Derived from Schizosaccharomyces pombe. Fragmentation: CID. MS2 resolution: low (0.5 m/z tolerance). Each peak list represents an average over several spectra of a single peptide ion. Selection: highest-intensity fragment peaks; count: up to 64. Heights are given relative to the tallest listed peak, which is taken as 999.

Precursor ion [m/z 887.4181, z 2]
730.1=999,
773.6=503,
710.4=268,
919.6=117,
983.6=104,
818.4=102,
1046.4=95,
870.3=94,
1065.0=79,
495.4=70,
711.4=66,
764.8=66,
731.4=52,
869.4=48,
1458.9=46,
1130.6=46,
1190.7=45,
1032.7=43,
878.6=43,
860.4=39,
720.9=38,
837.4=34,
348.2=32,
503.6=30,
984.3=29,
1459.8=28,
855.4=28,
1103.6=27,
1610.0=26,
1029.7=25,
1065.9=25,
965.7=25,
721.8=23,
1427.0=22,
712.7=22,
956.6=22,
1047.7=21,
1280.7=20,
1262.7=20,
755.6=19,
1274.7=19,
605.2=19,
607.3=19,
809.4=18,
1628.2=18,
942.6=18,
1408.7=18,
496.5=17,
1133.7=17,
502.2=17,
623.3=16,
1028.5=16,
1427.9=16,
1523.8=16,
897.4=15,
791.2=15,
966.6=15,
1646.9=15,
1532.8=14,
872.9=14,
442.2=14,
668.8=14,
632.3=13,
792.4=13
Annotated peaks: {"348.2": "y3+ +NSK", "495.4": "y4+ +F", "710.4": "y6+ +SQ", "983.6": "y9+ +SSV", "1130.6": "y10+ +F", "1458.9": "y14+", "730.1": "y14++", "773.6": "y15++ +S", "1427.0": "b14+", "720.9": "y14-H2O++", "860.4": "b9-H2O+", "1046.4": "b11-H2O+", "1610.0": "b16-H2O+", "496.5": "y4+ isotope", "711.4": "y6+ isotope", "1427.9": "b14+ isotope", "1459.8": "y14+ isotope"}
Putative IDs:
1) DLSPSGSFSSVSQFNSK: 99%
Theoretical neutral mass: 1772.8217 Da
Intensity explained: 63%
Bond coverage: 7 of 16
Species: Schizosaccharomyces pombe